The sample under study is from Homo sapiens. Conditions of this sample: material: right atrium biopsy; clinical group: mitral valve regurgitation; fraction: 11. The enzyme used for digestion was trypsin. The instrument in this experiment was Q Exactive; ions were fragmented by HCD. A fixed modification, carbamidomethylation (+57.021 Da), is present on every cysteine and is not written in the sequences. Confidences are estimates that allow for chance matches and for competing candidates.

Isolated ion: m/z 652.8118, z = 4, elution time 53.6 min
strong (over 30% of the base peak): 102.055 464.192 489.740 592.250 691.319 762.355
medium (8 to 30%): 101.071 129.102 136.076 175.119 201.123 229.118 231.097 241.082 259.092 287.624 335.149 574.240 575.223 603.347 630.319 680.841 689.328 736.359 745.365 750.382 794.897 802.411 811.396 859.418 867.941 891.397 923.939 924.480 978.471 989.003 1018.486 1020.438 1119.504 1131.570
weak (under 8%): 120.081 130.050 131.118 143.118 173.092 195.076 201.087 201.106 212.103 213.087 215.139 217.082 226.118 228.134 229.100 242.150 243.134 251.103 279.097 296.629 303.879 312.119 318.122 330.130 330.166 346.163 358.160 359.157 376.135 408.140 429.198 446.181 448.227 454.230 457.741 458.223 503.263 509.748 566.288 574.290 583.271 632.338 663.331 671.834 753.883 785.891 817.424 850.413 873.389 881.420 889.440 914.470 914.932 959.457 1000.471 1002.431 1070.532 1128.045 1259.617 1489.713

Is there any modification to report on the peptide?
The answer is yes: deamidation on Q9.

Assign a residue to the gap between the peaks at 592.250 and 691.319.
Gap of 99.069 observed, consistent with residue mass 99.068 for valine (V).

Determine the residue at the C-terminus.
Arginine, written R.

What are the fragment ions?
175.119 y1 +R; 335.149 y2 +C; 464.192 y3 +E; 592.250 y4 +Q; 296.629 y4^2+; 691.319 y5 +V; 346.163 y5^2+; 762.355 y6 +A; 891.397 y7 +E; 1020.438 y8 +E; 1119.504 y9 +V; 129.102 b2^2+ +KK; 503.263 b4 +MD; 689.328 b6 +AD; 802.411 b7 +L; 889.440 b8 +S; 1018.486 b9 +Q[+0.9840]; 509.748 b9^2+; 1131.570 b10 +L; 566.288 b10^2+; 1259.617 b11 +Q; 630.319 b11^2+; 680.841 b12^2+ +T; 454.230 b12^3+; 1489.713 b13 +E; 745.365 b13^2+; 794.897 b14^2+ +V; 859.418 b15^2+ +E; 923.939 b16^2+ +E; 959.457 b17^2+ +A; 318.122 y2-NH3; 446.181 y3-H2O; 574.240 y4-H2O; 575.223 y4-NH3; 287.624 y4-H2O^2+; 873.389 y7-H2O; 1002.431 y8-H2O; 243.134 b4-H2O^2+; 1000.471 b9-H2O; 671.834 b12-H2O^2+; 736.359 b13-H2O^2+; 785.891 b14-H2O^2+; 850.413 b15-H2O^2+; 914.932 b16-H2O^2+; 173.092 internal EA-CO; 201.087 internal EA; 201.123 internal LS; 213.087 internal TE-H2O; 217.082 internal SQ[+0.9840]; 228.134 internal VQ; 229.118 internal DL; 231.097 internal TE; 241.082 internal EE-H2O; 242.150 internal LQ; 259.092 internal EE; 312.119 internal EEA-H2O; 330.130 internal EEA; 330.166 internal LSQ[+0.9840]; 358.160 internal EVE; 359.157 internal QTE; 429.198 internal VEEA; 458.223 internal SQ[+0.9840]LQ; 101.071 Q immonium; 102.055 E immonium

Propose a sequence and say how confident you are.
KKMDADLSQ[+0.9840]LQTEVEEAVQECR - very strong